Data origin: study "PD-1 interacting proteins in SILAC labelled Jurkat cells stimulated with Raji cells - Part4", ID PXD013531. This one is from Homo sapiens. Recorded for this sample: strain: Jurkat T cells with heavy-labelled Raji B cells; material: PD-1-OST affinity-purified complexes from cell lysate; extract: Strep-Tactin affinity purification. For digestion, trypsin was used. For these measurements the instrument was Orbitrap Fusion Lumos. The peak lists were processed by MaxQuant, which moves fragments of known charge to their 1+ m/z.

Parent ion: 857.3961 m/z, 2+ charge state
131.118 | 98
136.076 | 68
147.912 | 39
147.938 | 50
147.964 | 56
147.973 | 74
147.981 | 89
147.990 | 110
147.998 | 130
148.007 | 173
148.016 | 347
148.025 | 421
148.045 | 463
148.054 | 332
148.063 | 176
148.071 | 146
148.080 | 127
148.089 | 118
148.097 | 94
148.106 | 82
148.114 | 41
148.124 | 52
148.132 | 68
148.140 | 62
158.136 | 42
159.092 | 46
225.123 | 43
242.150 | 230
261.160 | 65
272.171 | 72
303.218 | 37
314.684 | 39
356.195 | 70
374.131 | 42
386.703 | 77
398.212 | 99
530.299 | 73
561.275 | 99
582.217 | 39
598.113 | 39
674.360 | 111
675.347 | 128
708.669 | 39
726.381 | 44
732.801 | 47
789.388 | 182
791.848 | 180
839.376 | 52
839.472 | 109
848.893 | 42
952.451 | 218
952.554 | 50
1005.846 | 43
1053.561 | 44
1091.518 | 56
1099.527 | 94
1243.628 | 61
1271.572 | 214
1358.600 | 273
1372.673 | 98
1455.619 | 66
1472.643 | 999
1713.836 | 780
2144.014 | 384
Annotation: immonium Y = 136.076; b2-17 = 225.123; b2 = 242.150; b3 = 356.195; int(NSGD) = 374.131; y4 = 398.212; y5 = 561.275; y6 = 674.360; y7 = 789.388; y14-18(2+) = 791.848; y8 = 952.451; y9 = 1099.527; y11 = 1271.572; y12 = 1358.600; y13-17 = 1455.619; y13 = 1472.643
Best hit: IQNSGDFYDLYGGEK[Label:13C(6)15N(2)], confident
Modifications: a heavy SILAC label on K15 | Chemical formula: C70[13C]6H108N16[15N]2O27 | Theoretical neutral mass: 1712.7773 Da | Error: +0.2 ppm | Intensity explained: 34% | Protein: Tyrosine-protein phosphatase non-receptor type 6 (PTPN6, P29350) | Taxon: Homo sapiens | Neutral mass: 1712.778 Da